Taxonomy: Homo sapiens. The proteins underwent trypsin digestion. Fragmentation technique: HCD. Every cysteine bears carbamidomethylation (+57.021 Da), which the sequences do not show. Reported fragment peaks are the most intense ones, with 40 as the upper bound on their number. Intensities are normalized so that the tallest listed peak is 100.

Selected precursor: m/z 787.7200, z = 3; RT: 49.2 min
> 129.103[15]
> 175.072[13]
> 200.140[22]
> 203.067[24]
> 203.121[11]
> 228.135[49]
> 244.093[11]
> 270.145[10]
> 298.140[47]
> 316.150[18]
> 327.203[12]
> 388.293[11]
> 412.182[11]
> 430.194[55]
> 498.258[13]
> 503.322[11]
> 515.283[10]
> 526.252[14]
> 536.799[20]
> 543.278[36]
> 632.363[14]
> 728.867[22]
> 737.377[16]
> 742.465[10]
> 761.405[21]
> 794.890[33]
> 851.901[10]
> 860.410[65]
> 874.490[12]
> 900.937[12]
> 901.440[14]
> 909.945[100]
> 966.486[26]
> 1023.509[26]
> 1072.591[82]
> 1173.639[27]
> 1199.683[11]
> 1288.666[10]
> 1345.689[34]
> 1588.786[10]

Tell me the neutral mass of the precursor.
That works out to 2360.138 Da: (m/z − 1.00728) × 3.

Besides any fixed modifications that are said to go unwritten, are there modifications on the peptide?
Modifications to report: none.

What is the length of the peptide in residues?
It has 21 residues.

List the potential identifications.
DSLNIVMDQGDTPTLEEDLKK, probability 0.99

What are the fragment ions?
909.945: y16²⁺
1072.591: y9
860.410: y15²⁺
430.194: b4
228.135: int. LN
298.140: b3-H2O
543.278: b5
1345.689: y12
794.890: y14²⁺
1173.639: y10
966.486: y17²⁺
1023.509: y18²⁺
203.067: b2
728.867: y13-NH3²⁺
200.140: int. LN-CO
761.405: y6
536.799: y9²⁺
316.150: b3
737.377: y13²⁺
129.103: y1-H2O
901.440: y16-NH3²⁺
526.252: b5-NH3
632.363: y5
175.072: a2
327.203: int. NIV
900.937: y16-H2O²⁺
874.490: y7
388.293: y3
503.322: y4
412.182: b4-H2O
244.093: int. DQ
1588.786: y14
515.283: a5
851.901: y15-NH3²⁺
1288.666: y11

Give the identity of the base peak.
m/z 909.945, ion y16²⁺, the last 16 residues (VMDQGDTPTLEEDLKK), charge 2+.

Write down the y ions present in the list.
y3, y4, y5, y6, y7, y9, y10, y11, y12, y13, y14, y15, y16, y17 and y18.